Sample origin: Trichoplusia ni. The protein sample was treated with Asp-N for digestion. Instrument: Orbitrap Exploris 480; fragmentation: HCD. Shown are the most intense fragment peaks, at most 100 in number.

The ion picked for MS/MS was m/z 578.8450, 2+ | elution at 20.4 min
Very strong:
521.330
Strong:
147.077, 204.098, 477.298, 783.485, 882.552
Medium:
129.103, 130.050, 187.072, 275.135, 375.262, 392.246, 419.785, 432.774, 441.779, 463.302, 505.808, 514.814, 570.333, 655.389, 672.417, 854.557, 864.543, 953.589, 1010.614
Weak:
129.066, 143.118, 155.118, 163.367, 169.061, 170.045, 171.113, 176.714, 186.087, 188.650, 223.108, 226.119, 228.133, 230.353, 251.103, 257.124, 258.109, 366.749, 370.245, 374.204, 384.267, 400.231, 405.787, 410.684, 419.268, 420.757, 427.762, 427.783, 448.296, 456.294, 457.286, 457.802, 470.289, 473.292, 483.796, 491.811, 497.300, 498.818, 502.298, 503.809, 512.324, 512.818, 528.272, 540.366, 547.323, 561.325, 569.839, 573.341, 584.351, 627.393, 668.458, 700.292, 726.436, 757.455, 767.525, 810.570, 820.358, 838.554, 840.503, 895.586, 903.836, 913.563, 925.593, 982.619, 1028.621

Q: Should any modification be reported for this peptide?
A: No.

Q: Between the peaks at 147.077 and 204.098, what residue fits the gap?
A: Subtraction gives 57.021, which matches the residue mass of glycine (G) (57.021).

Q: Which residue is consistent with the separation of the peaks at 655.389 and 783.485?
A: Gap: 128.096 | Match: lysine (K) | Residue mass: 128.095

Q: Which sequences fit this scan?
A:
- DKRIAAKVAGQ	high

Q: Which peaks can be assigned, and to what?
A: 129.066 is y1-H2O, 130.050 is y1-NH3, 143.118 is internal-VA-CO, 147.077 is y1, 171.113 is internal-VA, 186.087 is y2-H2O, 187.072 is y2-NH3, 204.098 is y2, 226.119 is b2-H2O, 228.133 is internal-VAG, 257.124 is y3-H2O, 258.109 is y3-NH3, 275.135 is y3, 370.245 is internal-AAKV, 374.204 is y4, 392.246 is b7²⁺, 400.231 is b3, 432.774 is b8-H2O²⁺, 441.779 is b8²⁺, 457.286 is y9²⁺, 477.298 is b9²⁺, 497.300 is b10-NH3²⁺, 502.298 is y5, 505.808 is b10²⁺, 512.818 is y10-NH3²⁺, 521.330 is y10²⁺, 569.839 is parent-H2O²⁺, 570.333 is parent-NH3²⁺, 573.341 is y6, 584.351 is b5, 627.393 is a6, 655.389 is b6, 757.455 is y8, 783.485 is b7, 854.557 is a8, 864.543 is b8-H2O, 882.552 is b8, 913.563 is y9, 925.593 is a9, 953.589 is b9, 982.619 is a10, 1010.614 is b10

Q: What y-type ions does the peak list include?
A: y1, y2, y3, y4, y5, y6, y8, y9 and y10.

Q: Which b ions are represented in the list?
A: b3, b5, b6, b7, b8, b9 and b10.

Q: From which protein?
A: 40S ribosomal protein S4 (LOC113495374, A0A7E5VNH5), residues 253 to 263.

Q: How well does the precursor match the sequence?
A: Since the calculated m/z is 578.8435, the error works out to +2.6 ppm.